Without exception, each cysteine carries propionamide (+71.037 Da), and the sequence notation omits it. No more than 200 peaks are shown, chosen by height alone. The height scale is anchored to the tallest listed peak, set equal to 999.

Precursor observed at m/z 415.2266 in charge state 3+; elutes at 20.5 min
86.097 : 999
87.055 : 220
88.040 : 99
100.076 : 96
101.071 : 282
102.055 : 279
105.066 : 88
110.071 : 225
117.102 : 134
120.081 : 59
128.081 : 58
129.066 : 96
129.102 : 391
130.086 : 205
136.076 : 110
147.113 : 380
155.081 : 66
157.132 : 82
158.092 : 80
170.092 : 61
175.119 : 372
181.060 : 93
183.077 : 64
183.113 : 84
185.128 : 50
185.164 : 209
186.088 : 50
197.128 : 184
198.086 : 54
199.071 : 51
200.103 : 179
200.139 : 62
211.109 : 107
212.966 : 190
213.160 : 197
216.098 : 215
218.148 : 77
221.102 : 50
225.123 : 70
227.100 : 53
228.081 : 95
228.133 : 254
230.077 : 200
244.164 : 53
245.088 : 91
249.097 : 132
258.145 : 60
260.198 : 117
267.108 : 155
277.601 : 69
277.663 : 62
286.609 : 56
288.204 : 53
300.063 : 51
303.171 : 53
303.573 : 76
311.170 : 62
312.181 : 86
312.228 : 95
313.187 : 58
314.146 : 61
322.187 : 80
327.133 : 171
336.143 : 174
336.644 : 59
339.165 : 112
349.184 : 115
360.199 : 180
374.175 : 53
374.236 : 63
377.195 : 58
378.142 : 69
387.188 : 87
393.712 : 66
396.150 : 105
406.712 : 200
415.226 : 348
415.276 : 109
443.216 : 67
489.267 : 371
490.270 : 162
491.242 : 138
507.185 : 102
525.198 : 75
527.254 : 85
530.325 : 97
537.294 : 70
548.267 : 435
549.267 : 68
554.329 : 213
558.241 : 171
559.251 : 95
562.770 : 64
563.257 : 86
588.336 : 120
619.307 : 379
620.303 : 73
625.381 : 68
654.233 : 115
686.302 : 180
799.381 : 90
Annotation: [(147.113, "y1 +K"), (491.242, "y4 +SQE"), (548.267, "y5 +G"), (619.307, "y6 +A"), (213.160, "b2 +VL"), (312.228, "b3 +V"), (554.329, "b5 +QN"), (129.102, "y1-H2O"), (130.086, "y1-NH3"), (258.145, "y2-H2O"), (387.188, "y3-NH3"), (185.164, "a2"), (415.226, "p^3+"), (198.086, "int AGS-H2O"), (200.103, "int AAG"), (216.098, "int AGS"), (314.146, "int QNA"), (86.097, "immonium L/I"), (87.055, "immonium N"), (101.071, "immonium Q"), (102.055, "immonium E"), (549.267, "y5 13C")]
Proposed sequence: VLVQNAAGSQEK
Confidence: 0.99
Modified residues: none; Elemental formula: C52H90N16O19; Precursor mass error: +0.9 ppm; Matched intensity: 40%; Cleavages seen: 7 of 11; Source protein: Talin 1 (TLN1, A0AAA9RW41); Residues: 2049-2060; Species: Bos taurus
Probably mixed in: EHEEEVDNLK (3+), giving y2 260.198, b2 267.108, b3 396.150, y4 489.267, b4 525.198, y5 588.336, b5 654.233

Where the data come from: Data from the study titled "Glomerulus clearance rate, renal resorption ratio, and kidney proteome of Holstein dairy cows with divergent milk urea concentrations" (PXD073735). Sample species: Bos taurus. Recorded for this sample: strain: German Holstein; material: kidney cortex and medulla; medium: total mixed ration, 15% crude protein. Enzyme: trypsin. Tandem mass spectra were obtained on Q Exactive HF.